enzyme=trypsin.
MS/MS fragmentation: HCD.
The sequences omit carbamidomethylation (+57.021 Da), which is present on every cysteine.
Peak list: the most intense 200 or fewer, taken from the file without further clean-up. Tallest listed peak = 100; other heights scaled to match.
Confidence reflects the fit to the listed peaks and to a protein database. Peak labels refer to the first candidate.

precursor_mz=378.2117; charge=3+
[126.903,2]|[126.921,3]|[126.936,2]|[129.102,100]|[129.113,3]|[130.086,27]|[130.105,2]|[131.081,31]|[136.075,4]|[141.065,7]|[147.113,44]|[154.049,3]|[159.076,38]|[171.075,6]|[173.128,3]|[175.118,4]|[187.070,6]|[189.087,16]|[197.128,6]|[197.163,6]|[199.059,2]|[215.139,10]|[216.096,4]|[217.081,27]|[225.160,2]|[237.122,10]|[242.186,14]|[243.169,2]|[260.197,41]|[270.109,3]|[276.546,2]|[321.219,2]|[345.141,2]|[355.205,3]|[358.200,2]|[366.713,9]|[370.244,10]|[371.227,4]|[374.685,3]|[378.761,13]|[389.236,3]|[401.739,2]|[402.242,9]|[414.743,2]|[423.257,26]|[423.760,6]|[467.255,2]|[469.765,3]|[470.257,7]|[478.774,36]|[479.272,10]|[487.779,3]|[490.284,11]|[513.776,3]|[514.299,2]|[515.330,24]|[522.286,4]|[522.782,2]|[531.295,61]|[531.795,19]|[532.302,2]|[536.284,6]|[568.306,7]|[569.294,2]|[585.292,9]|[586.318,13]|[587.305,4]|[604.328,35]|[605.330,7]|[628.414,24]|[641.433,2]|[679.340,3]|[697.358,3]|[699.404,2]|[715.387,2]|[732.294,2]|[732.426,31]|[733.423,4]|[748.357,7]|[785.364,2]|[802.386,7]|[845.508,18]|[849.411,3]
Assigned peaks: 147.113: y1 +K, 260.197: y2 +L, 389.236: y3 +E, 490.284: y4 +T, 604.328: y5 +N, 732.426: y6 +K, 366.713: y6^2, 845.508: y7 +L, 423.257: y7^2, 487.779: y8^2 +E, 531.295: y9^2 +S, 159.076: b2 +AS, 129.102: y1-H2O, 130.086: y1-NH3, 242.186: y2-H2O, 243.169: y2-NH3, 371.227: y3-H2O, 586.318: y5-H2O, 587.305: y5-NH3, 358.200: y6-NH3^2, 414.743: y7-NH3^2, 478.774: y8-H2O^2, 522.286: y9-H2O^2, 141.065: b2-H2O, 270.109: b3-H2O, 131.081: a2, 189.087: internal-SE-CO, 216.096: internal-NT, 217.081: internal-SE, 345.141: internal-NTE, 130.105: y1-H2O isotope, 423.760: y7^2 isotope, 479.272: y8-H2O^2 isotope, 531.795: y9^2 isotope, 532.302: y9^2 2nd isotope, 605.330: y5 isotope, 733.423: y6 isotope
Best candidate: ASELKNTELK
How sure: firm
PTMs: none; Elemental formula: C48H85N13O18; Error: -0.2 ppm; Bond coverage: 9 of 9; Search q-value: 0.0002; Measured neutral mass: 1131.613 Da